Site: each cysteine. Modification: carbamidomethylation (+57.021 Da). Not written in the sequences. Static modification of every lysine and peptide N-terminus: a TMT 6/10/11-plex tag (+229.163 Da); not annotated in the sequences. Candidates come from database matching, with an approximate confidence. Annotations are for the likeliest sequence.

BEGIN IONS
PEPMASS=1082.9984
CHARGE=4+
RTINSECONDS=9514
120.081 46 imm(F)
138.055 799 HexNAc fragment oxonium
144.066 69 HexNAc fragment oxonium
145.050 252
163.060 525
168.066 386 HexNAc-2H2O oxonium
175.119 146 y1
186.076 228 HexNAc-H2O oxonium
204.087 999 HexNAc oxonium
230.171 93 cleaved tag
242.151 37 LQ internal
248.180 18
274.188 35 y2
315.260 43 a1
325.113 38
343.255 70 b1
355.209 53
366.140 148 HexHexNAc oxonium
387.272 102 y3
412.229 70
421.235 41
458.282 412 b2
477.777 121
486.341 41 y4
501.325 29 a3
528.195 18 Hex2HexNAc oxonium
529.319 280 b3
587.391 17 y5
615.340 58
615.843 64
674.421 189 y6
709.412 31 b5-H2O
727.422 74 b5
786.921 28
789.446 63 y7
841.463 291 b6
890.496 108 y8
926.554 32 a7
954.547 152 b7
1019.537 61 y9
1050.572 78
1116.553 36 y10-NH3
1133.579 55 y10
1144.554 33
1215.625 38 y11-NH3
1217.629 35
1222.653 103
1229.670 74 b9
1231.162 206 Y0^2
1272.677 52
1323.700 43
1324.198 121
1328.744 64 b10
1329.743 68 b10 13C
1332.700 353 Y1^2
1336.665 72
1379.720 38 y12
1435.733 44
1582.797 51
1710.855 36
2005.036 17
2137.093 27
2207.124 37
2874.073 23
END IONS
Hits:
1. LDAPTNLQFVNETDSTVLVR carrying about 1867 Da of N-glycan of unsettled composition, taking the precursor as the M+1 isotope peak (fairly confident, 90%)
Observed mass: 4327.964 Da

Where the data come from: Material from Homo sapiens was analysed. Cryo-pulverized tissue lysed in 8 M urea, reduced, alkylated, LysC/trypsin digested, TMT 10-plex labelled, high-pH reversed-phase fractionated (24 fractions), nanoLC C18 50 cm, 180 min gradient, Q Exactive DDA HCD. Sample details: material: lung tissue; clinical group: never-smoker lung adenocarcinoma without EGFR or ALK alteration; extract: tryptic peptides, high-pH reversed-phase fraction, global proteome; fraction: 9. Digestion: trypsin. Mass spectrometer Q Exactive, fragmentation HCD.